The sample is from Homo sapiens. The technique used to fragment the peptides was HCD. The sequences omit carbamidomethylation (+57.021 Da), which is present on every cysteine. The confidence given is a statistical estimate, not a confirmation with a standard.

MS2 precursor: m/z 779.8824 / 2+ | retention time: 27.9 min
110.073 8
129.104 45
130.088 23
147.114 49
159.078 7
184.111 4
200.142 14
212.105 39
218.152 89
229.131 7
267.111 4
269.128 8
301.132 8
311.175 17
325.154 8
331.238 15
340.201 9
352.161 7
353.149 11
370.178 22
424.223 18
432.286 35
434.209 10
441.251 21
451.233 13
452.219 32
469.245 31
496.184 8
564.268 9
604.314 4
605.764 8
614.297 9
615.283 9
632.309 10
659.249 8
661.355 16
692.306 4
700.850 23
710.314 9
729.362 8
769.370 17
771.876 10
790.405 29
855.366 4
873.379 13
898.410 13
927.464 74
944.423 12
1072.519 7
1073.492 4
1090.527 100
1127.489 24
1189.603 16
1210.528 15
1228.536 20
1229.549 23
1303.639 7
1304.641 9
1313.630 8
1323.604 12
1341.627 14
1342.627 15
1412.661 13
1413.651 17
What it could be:
* TGPNVYHENDTIAK - secure, 99%
Mods: none | Formula: C67H103N19O24 | Theoretical neutral mass: 1557.7423 Da | Error: +5.1 ppm | Intensity explained: 88% | Source protein: Vacuolar protein sorting-associated protein 26B (VPS26B, Q4G0F5) | Residues: 217-230 | Species: Homo sapiens | Order not shown by the fragments: N9-D10
Fragment assignments: 110.073 is imm. H, 129.104 is y1-H2O, 130.088 is y1-NH3, 147.114 is y1, 159.078 is b2, 184.111 is int PN-CO, 200.142 is y2-H2O, 212.105 is int PN, 218.152 is y2, 267.111 is int HE, 269.128 is int GPN, 301.132 is int YH, 311.175 is int PNV, 331.238 is y3, 352.161 is b4-H2O, 353.149 is b4-NH3, 370.178 is b4, 432.286 is y4, 441.251 is a5, 451.233 is b5-H2O, 452.219 is b5-NH3, 469.245 is b5, 496.184 is int HEND, 604.314 is a6, 605.764 is b11-H2O²⁺, 614.297 is b6-H2O, 615.283 is b6-NH3, 632.309 is b6, 661.355 is y6, 700.850 is y12²⁺, 729.362 is y13²⁺, 769.370 is b7, 790.405 is y7, 898.410 is b8, 927.464 is y8, 1072.519 is y9-H2O, 1073.492 is y9-NH3, 1090.527 is y9, 1127.489 is b10, 1189.603 is y10, 1210.528 is b11-H2O, 1228.536 is b11, 1229.549 is b11 M+1, 1303.639 is y11, 1304.641 is y11 M+1, 1313.630 is a12, 1323.604 is b12-H2O, 1341.627 is b12, 1342.627 is b12 M+1, 1412.661 is b13